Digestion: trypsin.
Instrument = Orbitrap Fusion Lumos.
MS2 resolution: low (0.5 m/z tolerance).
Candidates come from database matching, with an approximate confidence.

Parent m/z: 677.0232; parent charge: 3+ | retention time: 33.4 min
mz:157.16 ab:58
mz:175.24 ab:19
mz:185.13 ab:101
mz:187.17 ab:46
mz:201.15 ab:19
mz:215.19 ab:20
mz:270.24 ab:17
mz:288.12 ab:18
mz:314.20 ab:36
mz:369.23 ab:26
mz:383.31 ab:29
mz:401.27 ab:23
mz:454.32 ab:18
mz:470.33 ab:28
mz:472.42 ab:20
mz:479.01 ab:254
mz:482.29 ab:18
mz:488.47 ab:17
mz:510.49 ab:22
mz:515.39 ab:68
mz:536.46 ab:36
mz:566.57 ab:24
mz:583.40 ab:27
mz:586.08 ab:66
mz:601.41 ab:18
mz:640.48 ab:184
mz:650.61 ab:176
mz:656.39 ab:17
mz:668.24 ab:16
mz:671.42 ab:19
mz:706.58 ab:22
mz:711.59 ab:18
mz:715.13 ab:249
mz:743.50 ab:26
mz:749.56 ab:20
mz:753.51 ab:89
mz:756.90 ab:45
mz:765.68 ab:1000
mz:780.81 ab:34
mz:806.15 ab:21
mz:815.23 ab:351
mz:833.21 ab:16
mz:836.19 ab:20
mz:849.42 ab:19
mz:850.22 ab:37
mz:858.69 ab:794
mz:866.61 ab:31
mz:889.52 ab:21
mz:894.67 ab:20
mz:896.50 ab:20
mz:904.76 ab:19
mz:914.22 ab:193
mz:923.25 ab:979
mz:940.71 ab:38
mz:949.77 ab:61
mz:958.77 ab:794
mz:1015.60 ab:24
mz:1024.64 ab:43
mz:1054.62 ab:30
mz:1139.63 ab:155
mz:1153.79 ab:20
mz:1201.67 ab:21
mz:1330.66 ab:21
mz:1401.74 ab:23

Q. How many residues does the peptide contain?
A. It contains 18 residues.

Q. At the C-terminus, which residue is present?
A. Arginine, symbol R.

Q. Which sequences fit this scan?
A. IAESVTEEVDGIRDLQVR (0.99)

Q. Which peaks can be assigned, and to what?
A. 185.13 -> b2+ | 314.20 -> b3+ | 383.31 -> b4-H2O+ | 401.27 -> b4+ | 479.01 -> y8++ | 515.39 -> y4+ | 536.46 -> y9++ | 583.40 -> b6-H2O+ | 586.08 -> y10++ | 650.61 -> y11++ | 715.13 -> y12++ | 765.68 -> y13++ | 815.23 -> y14++ | 858.69 -> y15++ | 914.22 -> y16-H2O++ | 923.25 -> y16++ | 958.77 -> y17++ | 1054.62 -> y9-NH3+

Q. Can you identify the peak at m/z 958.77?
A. That peak, m/z 958.77, is y17++: the last 17 residues (AESVTEEVDGIRDLQVR), charge 2+.